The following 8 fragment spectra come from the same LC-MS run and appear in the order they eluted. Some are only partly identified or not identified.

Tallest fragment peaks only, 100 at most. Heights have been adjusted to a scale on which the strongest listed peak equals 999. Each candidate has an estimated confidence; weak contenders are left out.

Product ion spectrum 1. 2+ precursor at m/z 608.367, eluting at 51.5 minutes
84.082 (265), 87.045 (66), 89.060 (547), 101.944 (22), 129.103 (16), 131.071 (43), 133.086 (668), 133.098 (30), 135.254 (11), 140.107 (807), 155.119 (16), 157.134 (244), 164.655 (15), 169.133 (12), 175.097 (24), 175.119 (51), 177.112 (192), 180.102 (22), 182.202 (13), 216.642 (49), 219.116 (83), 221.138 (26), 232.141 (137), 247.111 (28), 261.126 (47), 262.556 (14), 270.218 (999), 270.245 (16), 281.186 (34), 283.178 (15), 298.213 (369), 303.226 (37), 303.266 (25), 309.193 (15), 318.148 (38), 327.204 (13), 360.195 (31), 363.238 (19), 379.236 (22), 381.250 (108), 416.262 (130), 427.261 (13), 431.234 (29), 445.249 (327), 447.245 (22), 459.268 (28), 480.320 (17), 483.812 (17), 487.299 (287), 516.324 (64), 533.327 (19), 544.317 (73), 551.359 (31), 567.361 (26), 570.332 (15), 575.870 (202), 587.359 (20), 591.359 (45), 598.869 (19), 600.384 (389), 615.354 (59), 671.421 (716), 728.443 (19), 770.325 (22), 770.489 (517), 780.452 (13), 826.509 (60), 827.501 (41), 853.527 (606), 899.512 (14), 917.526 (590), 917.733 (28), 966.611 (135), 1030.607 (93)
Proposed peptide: unassigned

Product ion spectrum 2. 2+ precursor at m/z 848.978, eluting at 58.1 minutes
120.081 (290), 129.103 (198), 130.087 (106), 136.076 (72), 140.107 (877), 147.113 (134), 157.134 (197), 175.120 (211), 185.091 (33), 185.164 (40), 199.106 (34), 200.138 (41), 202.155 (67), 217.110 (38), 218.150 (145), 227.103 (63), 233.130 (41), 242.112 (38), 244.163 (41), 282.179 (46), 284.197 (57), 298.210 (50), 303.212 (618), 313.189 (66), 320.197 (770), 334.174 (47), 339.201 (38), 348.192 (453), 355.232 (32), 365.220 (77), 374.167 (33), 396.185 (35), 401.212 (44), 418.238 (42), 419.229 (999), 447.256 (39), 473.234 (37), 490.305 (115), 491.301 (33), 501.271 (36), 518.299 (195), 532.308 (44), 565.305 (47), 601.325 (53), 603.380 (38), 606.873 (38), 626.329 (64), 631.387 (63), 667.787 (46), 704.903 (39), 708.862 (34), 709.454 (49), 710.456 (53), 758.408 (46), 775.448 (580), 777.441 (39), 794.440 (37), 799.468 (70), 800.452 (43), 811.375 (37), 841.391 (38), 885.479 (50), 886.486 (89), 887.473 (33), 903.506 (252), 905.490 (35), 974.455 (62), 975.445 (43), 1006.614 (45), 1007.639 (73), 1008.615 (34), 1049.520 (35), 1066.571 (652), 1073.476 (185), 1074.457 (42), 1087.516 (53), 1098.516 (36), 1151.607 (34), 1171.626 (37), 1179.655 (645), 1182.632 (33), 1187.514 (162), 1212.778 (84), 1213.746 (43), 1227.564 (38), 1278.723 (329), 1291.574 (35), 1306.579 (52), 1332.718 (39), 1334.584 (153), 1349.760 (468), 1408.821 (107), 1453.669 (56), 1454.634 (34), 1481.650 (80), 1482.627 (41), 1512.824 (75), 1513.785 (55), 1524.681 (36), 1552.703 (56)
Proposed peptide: K(+56.03)YAVLYQPLFDKR (90%)
Order not shown by the fragments: P8-L9
Annotation: imm. F (120.081) | imm. Y (136.076) | a1 (157.134) | y1 (175.120) | int AVL (284.197) | y2 (303.212) | a2 (320.197) | int YAV (334.174) | int QPL (339.201) | b2 (348.192) | y3 (418.238) | b3 (419.229) | a4 (490.305) | b4-NH3 (501.271) | b4 (518.299) | y4 (565.305) | b5 (631.387) | y6 (775.448) | b6 (794.440) | y7-NH3 (886.486) | y7 (903.506) | y8 (1066.571) | y9 (1179.655) | y10 (1278.723) | y11 (1349.760) | y12 (1512.824)

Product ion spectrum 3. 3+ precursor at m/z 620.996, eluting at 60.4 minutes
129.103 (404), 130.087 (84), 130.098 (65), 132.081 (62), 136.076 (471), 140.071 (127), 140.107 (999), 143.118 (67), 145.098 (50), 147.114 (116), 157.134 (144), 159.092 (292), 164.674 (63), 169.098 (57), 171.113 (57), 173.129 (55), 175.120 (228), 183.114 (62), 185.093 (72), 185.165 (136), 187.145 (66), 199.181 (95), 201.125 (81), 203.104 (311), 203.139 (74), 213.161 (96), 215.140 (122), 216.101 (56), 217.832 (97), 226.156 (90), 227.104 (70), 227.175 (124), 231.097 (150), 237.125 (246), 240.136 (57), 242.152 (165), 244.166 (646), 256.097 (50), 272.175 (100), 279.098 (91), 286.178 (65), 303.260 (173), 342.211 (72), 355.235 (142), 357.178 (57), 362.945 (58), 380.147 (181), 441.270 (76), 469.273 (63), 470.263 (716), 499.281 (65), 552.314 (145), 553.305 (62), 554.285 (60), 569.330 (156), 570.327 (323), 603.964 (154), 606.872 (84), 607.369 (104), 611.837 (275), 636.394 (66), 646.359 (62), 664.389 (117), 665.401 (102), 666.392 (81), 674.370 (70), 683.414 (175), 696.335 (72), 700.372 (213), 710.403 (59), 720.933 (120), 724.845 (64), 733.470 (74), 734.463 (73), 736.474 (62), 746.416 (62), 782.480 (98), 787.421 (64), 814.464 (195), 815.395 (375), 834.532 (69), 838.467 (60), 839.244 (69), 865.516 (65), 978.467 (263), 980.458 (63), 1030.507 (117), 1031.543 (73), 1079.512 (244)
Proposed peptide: K(+56.03)GINTLVTYDMVPEPK (85%); alternatively (+56.03)-KGINTLVTYDMVPEPK (5%)
These differ only in where the modification sits.
Order not shown by the fragments: K1-G2, P13-E14
Annotation (first sequence): y1-H2O (129.103) | y1-NH3 (130.087) | imm. Y (136.076) | y1 (147.114) | a1 (157.134) | y2-H2O (226.156) | b2 (242.152) | y2 (244.166) | b6^2 (342.211) | b3 (355.235) | int TYD (380.147) | b4 (469.273) | y4 (470.263) | b5-H2O (552.314) | b5-NH3 (553.305) | y5 (569.330) | b5 (570.327) | b6-H2O (665.401) | b6-NH3 (666.392) | b6 (683.414) | y6 (700.372) | b7 (782.480) | y7 (815.395) | b8-H2O (865.516) | y8 (978.467) | y9 (1079.512)

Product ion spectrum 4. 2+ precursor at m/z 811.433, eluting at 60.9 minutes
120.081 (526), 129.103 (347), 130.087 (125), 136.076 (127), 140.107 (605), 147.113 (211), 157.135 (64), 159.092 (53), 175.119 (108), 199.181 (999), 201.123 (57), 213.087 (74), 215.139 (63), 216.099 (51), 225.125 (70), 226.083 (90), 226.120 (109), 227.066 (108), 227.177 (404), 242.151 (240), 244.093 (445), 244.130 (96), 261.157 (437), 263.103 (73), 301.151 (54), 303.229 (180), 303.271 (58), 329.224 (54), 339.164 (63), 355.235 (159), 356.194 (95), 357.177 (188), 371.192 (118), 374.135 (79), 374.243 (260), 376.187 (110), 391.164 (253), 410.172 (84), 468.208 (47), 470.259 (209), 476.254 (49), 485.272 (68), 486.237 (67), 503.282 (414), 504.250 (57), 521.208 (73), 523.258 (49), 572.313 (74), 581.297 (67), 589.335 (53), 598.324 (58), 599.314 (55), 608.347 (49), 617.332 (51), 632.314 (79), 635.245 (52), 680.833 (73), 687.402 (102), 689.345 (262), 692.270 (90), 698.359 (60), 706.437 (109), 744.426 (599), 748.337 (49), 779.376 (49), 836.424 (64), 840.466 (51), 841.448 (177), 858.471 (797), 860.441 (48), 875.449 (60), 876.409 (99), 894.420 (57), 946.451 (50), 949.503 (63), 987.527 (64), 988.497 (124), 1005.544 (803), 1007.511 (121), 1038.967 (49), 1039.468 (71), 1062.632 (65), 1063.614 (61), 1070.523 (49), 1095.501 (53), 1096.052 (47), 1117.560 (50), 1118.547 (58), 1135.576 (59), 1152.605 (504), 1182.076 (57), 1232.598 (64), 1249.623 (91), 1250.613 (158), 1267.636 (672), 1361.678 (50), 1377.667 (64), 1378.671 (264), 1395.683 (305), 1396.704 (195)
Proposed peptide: LLQDFFNGK(+56.03)ELNK (90%)
Order not shown by the fragments: none
Annotation: imm. F (120.081) | y1-H2O (129.103) | y1-NH3 (130.087) | y1 (147.113) | a2 (199.181) | int QD-CO (216.099) | b2 (227.177) | int LQ (242.151) | int QD (244.093) | y2-NH3 (244.130) | y2 (261.157) | int DF (263.103) | b3 (355.235) | int NGK(+56.03) (356.194) | int LQD (357.177) | int GK(+56.03)E (371.192) | y3 (374.243) | int QDF (391.164) | int DFF (410.172) | b4 (470.259) | y4-H2O (485.272) | y4 (503.282) | int LQDF (504.250) | a5 (589.335) | b5-H2O (599.314) | b5 (617.332) | y5 (687.402) | y11-H2O^2 (689.345) | y11^2 (698.359) | y6 (744.426) | y7-H2O (840.466) | y7-NH3 (841.448) | y7 (858.471) | b7-H2O (860.441) | y8-H2O (987.527) | y8 (1005.544) | y9-NH3 (1135.576) | y9 (1152.605) | y10-H2O (1249.623) | y10-NH3 (1250.613) | y10 (1267.636) | y11-H2O (1377.667) | y11-NH3 (1378.671) | y11 (1395.683)

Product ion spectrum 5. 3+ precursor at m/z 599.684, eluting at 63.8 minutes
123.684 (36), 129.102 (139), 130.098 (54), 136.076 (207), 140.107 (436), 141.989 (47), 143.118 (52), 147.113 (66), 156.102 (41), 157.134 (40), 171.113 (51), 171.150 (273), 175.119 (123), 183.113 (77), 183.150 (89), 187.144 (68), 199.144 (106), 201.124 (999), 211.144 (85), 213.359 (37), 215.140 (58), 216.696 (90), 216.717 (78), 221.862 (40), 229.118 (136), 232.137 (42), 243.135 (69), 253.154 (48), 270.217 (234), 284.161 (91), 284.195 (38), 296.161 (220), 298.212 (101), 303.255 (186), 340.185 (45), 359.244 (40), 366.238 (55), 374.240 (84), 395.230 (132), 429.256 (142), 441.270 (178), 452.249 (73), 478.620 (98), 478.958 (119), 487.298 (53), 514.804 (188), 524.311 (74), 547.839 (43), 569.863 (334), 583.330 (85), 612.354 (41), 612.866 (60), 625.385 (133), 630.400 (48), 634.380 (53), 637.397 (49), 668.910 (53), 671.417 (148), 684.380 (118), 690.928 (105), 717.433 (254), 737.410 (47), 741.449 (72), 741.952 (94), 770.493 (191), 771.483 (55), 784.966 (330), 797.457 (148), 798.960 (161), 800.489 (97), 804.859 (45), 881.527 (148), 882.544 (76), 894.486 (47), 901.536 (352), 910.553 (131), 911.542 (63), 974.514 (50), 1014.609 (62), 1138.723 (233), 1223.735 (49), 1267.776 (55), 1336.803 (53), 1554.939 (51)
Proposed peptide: DLSTIEPLKK(+56.03)LENLK (85%); alternatively something unlisted (15%)
Order not shown by the fragments: D1-L2, P7-K9, K10-E12, N13-L14
Annotation: y1-H2O (129.102) | y1 (147.113) | a2 (201.124) | b2 (229.118) | int IEP (340.185) | y3 (374.240) | y9^2 (569.863) | y10-H2O^2 (625.385) | y10^2 (634.380) | y11^2 (690.928) | y12^2 (741.449) | y12^2 M+1 (741.952) | y13^2 (784.966) | y6 (800.489) | y9 (1138.723) | y10 (1267.776)

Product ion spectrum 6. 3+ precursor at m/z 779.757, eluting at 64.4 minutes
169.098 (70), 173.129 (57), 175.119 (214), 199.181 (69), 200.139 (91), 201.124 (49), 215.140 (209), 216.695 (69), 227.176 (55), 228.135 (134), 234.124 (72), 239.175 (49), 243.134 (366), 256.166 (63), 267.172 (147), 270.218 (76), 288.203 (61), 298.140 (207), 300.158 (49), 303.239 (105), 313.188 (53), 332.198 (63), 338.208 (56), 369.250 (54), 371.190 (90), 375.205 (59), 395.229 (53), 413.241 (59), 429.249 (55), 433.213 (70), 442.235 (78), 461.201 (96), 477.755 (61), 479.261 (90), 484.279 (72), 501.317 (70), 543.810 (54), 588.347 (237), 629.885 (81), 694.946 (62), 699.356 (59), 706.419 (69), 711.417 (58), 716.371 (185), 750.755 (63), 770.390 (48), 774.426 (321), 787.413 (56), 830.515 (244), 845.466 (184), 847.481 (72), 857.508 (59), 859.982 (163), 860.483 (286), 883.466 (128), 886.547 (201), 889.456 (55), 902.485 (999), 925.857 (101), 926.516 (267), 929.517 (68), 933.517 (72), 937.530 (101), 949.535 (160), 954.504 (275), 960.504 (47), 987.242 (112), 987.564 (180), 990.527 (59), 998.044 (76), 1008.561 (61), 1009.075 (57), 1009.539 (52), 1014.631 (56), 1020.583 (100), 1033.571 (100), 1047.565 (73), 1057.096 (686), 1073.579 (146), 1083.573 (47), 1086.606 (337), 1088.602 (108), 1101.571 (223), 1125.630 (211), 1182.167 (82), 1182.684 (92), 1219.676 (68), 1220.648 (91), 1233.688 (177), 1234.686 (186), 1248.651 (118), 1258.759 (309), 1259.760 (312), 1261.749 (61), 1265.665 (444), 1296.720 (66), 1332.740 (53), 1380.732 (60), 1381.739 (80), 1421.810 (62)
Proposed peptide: IEIN(+0.98)FPAEYPFK(+56.03)PPKITFK selected as M+1 (40%); alternatively something unlisted (60%)
Annotation: a2 (215.140) | b2 (243.134) | b3-H2O (338.208) | y3 (395.229) | y10^2 (629.885) | y11^2 (711.417) | y7 (830.515) | y14^2 (859.982) | y14^2 M+1 (860.483) | y15^2 (933.517) | y8 (1014.631) | y17^2 (1047.565) | y10 (1258.759) | y10 M+1 (1259.760) | y11 (1421.810)

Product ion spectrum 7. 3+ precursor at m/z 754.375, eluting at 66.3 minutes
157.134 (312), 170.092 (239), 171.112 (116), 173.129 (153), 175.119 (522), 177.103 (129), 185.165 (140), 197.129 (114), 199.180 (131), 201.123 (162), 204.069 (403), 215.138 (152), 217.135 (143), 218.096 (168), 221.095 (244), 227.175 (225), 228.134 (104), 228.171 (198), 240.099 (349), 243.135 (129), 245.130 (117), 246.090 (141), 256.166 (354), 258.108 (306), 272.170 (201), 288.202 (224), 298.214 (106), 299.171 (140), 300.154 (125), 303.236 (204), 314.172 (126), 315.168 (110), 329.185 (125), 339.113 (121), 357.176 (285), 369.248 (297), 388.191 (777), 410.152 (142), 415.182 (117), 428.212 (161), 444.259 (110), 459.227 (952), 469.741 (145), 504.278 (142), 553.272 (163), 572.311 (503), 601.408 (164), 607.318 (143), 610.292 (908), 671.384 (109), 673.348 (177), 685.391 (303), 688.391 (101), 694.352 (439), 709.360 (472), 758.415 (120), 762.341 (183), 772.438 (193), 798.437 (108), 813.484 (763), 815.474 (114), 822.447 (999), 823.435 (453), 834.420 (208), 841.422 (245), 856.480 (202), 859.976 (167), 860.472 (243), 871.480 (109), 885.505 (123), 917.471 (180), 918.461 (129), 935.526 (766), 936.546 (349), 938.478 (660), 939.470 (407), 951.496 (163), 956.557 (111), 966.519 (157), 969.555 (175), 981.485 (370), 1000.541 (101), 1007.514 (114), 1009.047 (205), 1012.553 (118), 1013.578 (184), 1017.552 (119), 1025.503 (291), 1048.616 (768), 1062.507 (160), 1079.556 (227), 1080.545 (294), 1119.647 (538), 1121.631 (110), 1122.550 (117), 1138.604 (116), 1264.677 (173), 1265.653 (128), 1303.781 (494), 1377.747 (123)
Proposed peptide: LGFGSFVDK(+56.03)DISPFSYTAPR selected as M+1 (40%); alternatively something unlisted (60%)
Annotation: b2 (171.112) | y1 (175.119) | y2 (272.170) | y4 (444.259) | y8^2 (469.741) | b10-NH3^2 (553.272) | y5 (607.318) | y6 (694.352) | y7 (841.422) | y8 (938.478) | b9 (1007.514) | y9 (1025.503) | b10 (1122.550) | y10 (1138.604)

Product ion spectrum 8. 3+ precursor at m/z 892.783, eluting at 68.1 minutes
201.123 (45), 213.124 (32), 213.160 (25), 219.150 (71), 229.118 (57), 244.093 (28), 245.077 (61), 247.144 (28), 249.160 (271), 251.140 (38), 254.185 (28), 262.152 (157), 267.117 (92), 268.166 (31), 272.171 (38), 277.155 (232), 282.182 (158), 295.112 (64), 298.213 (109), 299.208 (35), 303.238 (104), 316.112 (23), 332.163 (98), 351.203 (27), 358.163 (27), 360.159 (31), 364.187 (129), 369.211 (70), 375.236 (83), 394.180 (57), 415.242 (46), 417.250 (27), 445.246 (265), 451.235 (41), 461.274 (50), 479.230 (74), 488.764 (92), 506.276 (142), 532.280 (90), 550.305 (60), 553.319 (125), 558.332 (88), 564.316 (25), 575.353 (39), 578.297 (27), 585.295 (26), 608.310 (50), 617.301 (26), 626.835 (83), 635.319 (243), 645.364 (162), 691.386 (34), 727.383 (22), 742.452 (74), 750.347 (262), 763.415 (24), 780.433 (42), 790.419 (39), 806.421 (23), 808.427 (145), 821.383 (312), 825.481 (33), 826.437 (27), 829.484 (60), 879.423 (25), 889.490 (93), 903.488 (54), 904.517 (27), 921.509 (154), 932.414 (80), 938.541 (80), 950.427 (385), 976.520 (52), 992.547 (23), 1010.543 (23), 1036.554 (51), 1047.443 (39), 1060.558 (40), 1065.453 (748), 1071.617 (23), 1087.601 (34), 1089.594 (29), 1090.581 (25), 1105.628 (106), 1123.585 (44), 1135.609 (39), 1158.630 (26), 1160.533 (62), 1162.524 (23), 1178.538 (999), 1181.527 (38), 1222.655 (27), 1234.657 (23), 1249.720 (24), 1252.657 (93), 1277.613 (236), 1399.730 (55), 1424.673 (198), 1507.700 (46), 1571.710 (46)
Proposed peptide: YLSPK(+56.03)YIK(+56.03)M(+15.99)FVLDEADEMLSR (90%)
Order not shown by the fragments: Y1-L2, P4-K5, S20-R21
Annotation: int LS (201.123) | int VL (213.160) | int FV-CO (219.150) | int LD (229.118) | int DE (245.077) | int FV (247.144) | a2 (249.160) | int PK(+56.03)-CO (254.185) | y2 (262.152) | int M(+15.99)F-CO (267.117) | b2 (277.155) | int PK(+56.03) (282.182) | int M(+15.99)F (295.112) | int IK(+56.03) (298.213) | int DEA (316.112) | int K(+56.03)M(+15.99) (332.163) | int SPK(+56.03)-H2O (351.203) | int LDE (358.163) | b3 (364.187) | int SPK(+56.03) (369.211) | y3 (375.236) | int M(+15.99)FV (394.180) | int PK(+56.03)Y (445.246) | int K(+56.03)YI (461.274) | int K(+56.03)M(+15.99)F (479.230) | y4 (506.276) | int SPK(+56.03)Y (532.280) | b8^2 (553.319) | int PK(+56.03)YI (558.332) | int K(+56.03)M(+15.99)FV (578.297) | int YIK(+56.03)M(+15.99) (608.310) | b9^2 (626.835) | y5 (635.319) | b5 (645.364) | int PK(+56.03)YIK(+56.03) (742.452) | y6 (750.347) | a6 (780.433) | b6-H2O (790.419) | b6 (808.427) | y7 (821.383) | int PK(+56.03)YIK(+56.03)M(+15.99) (889.490) | b7 (921.509) | y8-H2O (932.414) | y8 (950.427) | y9-H2O (1047.443) | y9 (1065.453) | b8 (1105.628) | y10-H2O (1160.533) | y10 (1178.538) | b9-H2O (1234.657) | b9 (1252.657) | y11 (1277.613) | b10 (1399.730) | y12 (1424.673) | y13 (1571.710)

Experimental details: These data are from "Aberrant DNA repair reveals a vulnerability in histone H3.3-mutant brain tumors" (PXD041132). The analysed material came from Homo sapiens. The sample: strain: U2OS; material: cells (histone gel bands from total extract). The protein sample was treated with trypsin for digestion. These are HCD spectra acquired on Q Exactive HF.